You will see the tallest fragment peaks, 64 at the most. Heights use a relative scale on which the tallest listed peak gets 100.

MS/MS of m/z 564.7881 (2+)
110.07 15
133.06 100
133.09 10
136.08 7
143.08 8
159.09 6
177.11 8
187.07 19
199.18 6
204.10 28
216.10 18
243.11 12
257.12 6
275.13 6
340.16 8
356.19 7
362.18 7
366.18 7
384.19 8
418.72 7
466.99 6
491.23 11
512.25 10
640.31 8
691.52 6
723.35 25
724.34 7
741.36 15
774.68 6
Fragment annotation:
* 133.06 = y1 +N
* 204.10 = y2 +A
* 275.13 = y3 +A
* 640.31 = b5
* 741.36 = b6 +T
* 187.07 = y2-17
* 257.12 = y3-18
* 723.35 = b6-18
* 143.08 = int(AA)
* 159.09 = Imm-W
Peptide candidates: {"PWVQETLAAN": "99%"}
Modifications: none | Bonds covered: 5 of 9 | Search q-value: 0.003 | Taxon: Bos taurus | Precursor neutral mass: 1127.562 Da | Termini: one end was not made by the enzyme | Stretches of unproven order: P1-E5

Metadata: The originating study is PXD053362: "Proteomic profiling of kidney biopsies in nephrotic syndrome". The sample was obtained from Homo sapiens. Sample conditions: material: laser-microdissected kidney biopsy tissue (FFPE); clinical group: idiopathic nephrotic syndrome. For digestion, trypsin was used. Peptides were fragmented with HCD and the spectra were recorded on Orbitrap Exploris 480.